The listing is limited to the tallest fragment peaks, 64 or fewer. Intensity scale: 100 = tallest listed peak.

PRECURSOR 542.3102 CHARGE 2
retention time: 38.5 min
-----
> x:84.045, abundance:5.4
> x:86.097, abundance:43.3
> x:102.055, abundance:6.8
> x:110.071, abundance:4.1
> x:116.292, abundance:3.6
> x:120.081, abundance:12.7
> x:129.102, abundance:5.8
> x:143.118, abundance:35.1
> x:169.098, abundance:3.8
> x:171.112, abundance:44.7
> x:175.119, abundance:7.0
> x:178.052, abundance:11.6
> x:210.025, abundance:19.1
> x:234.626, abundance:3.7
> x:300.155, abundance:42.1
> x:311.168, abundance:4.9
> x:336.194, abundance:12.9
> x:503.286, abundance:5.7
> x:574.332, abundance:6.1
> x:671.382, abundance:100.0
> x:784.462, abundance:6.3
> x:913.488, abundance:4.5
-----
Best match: GLEIPAAAVSR
Assignment confidence: near certain, 99%
Calculated monoisotopic mass: 1082.6084 Da
Precursor error: -2.4 ppm
Share of listed intensity explained: 83%
Bond coverage: 6 of 10
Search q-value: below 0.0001
Protein: Mucin (RAM_45245, A0A9R0UE23)
Observed mass: 1082.606 Da
Residues whose order the peaks leave open: G1-L2, A7-S10
Assignments: 84.045 (Imm-E-H2O), 86.097 (Imm-L/I), 102.055 (Imm-E), 143.118 (a2), 169.098 (internal PA), 171.112 (b2), 175.119 (y1), 300.155 (b3), 311.168 (internal PAAA), 336.194 (y7 2+), 503.286 (y5), 574.332 (y6), 671.382 (y7), 784.462 (y8)

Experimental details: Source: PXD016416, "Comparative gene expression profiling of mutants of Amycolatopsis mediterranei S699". Organism: Amycolatopsis mediterranei S699. The sample: material: cells. Cleavage enzyme: trypsin. The peptides were measured on Q Exactive.